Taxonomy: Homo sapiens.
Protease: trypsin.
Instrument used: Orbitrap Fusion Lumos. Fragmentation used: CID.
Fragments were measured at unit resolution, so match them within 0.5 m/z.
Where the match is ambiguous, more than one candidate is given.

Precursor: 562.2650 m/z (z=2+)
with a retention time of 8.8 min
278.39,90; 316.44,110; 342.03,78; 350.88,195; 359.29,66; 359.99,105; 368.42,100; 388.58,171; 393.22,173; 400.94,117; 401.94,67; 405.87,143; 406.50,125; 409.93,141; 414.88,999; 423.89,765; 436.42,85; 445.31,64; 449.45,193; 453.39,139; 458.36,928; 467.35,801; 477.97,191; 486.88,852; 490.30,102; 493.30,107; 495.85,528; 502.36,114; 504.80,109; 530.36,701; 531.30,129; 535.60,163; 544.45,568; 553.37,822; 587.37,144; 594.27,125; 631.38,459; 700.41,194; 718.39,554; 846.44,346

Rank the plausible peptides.
[TMT6plex]-YHTSQSGD [confident]

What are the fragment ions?
b1: 393.22
b5++: 423.89
b6++: 467.35
y5: 493.30
b7++: 495.85
a2: 502.36
b2: 530.36
b2 13C: 531.30
precursor-H2O++: 553.37
y6: 594.27
b3: 631.38
b4-H2O: 700.41
b4: 718.39
b5: 846.44

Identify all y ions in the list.
y5 and y6.